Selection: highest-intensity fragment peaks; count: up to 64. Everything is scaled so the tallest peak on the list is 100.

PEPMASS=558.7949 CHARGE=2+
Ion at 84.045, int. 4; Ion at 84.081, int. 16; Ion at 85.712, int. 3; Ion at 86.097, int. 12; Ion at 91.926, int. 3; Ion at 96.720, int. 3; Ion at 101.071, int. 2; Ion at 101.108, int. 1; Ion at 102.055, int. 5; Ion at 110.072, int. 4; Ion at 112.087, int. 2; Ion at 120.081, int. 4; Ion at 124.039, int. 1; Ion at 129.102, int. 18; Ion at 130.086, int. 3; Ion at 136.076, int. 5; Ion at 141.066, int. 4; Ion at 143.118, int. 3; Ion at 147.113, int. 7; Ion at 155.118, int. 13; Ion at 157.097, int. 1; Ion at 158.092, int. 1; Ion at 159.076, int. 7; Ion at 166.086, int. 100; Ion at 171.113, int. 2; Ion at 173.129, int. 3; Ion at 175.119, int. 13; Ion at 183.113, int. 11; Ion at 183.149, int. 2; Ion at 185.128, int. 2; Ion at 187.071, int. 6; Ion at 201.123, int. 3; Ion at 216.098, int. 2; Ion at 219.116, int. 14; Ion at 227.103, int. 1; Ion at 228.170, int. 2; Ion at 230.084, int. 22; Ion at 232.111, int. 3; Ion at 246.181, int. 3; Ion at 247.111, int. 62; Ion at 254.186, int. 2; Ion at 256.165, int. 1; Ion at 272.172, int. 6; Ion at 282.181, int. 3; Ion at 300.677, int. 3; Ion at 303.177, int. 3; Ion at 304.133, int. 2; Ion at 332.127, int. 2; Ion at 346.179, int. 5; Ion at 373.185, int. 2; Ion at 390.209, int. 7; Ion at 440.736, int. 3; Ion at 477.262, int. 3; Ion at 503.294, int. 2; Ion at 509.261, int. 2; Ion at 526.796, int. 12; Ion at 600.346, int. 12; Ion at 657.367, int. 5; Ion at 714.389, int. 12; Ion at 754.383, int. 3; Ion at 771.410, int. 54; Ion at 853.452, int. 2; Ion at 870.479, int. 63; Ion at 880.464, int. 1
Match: VM[Oxidation]VGGGPISQR
Conf.: secure
Mods: oxidation on M2
Chemical formula: C46H81N15O15S
Species: Acetivibrio thermocellus
Neutral mass: 1115.575 Da
Order not shown by the fragments: none
Marked peaks: {"84.05": "Imm-Q-NH3", "86.10": "Imm-L/I", "101.07": "Imm-Q", "112.09": "Imm-R-NH3", "129.10": "internal VG-CO", "157.10": "internal VG", "158.09": "y1-NH3", "173.13": "internal IS-CO", "175.12": "y1", "183.11": "b2-CH4SO", "201.12": "internal IS", "216.10": "internal SQ", "219.12": "a2", "247.11": "b2", "282.18": "b3-CH4SO", "300.68": "y5++", "303.18": "y2", "304.13": "internal M[Oxidation]VG", "346.18": "b3", "373.19": "y3-NH3", "390.21": "y3", "477.26": "y10-CH4SO++", "503.29": "y4", "509.26": "y10++", "526.80": "p-CH4SO++", "600.35": "y5", "657.37": "y6", "714.39": "y7", "754.38": "y8-NH3", "771.41": "y8", "853.45": "y9-NH3", "870.48": "y9"}

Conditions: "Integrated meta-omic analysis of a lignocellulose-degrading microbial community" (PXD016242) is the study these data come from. The enzyme used for digestion was trypsin. The mass spectrometer used was Q Exactive, with HCD as the fragmentation method.